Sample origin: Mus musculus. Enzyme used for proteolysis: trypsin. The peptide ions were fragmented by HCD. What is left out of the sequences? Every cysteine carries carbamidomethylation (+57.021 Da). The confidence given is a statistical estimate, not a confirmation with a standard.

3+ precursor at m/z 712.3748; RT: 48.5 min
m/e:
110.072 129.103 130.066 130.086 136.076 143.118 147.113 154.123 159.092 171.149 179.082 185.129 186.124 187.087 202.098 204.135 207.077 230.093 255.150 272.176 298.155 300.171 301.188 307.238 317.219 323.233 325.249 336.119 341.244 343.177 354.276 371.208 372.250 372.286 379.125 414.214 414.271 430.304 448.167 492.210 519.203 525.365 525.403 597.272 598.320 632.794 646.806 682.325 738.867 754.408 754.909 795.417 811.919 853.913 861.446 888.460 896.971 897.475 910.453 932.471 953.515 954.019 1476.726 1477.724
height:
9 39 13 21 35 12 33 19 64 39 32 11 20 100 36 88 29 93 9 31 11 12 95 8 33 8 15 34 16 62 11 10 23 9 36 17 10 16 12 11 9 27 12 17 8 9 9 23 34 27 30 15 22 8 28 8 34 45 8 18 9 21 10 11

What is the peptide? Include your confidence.
[Carbamyl]-WLAVDHENVRPDMVLLGK - 90%

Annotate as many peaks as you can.
immonium H = 110.072; y1-H2O = 129.103; y1-NH3 = 130.086; y1 = 147.113; immonium W = 159.092; y2-H2O = 186.124; a1 = 202.098; y2 = 204.135; b1 = 230.093; y3 = 317.219; b2 = 343.177; b3 = 414.214; y4 = 430.304; y16^3 = 598.320; y13^2 = 754.408; y13^2 13C = 754.909; y14^2 = 811.919; y16-NH3^2 = 888.460; y16^2 = 896.971; y16^2 13C = 897.475; y17^2 = 953.515